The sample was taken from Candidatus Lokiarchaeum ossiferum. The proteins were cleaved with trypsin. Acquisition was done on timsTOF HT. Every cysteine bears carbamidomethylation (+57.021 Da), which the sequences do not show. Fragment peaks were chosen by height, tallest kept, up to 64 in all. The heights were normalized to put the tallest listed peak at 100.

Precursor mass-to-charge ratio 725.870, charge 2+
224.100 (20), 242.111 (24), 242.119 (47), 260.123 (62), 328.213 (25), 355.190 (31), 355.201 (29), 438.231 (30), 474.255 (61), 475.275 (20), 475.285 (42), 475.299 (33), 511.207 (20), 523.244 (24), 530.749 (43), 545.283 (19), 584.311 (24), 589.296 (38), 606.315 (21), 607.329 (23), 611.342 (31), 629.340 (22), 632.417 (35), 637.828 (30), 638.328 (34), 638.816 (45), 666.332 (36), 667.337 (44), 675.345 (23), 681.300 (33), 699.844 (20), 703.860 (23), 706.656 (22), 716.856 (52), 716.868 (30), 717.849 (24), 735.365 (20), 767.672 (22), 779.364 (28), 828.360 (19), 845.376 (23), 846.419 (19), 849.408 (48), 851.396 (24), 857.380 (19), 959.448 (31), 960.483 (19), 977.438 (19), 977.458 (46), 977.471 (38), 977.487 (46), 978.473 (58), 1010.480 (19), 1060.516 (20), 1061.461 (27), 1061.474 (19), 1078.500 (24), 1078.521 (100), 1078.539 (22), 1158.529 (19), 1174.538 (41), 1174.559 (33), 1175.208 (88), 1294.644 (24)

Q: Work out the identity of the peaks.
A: 475.29 = y4 | 735.37 = y6 | 849.41 = y7 | 977.47 = y8 | 1078.52 = y9 | 675.35 = y12(2+) | 260.12 = b3 | 474.26 = b5 | 589.30 = y5-17 | 959.45 = y8-18 | 1060.52 = y9-18 | 1061.47 = y9-17 | 530.75 = y9-18(2+) | 1174.56 = y10-17 | 637.83 = y11-18(2+) | 638.33 = y11-17(2+) | 666.33 = y12-18(2+) | 242.11 = b3-18 | 355.20 = b4-18 | 584.31 = b6-18 | 828.36 = b8-17 | 1158.53 = b11-18 | 716.86 = precursor-18(2+)

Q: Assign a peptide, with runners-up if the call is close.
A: TGTLTQNEMTVQK [0.99]

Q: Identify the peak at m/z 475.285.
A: m/z 475.285 is identified as y4, representing the last 4 residues (TVQK), charge 1+.

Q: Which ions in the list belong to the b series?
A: b3 and b5.

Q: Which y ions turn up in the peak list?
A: y4, y6, y7, y8, y9 and y12.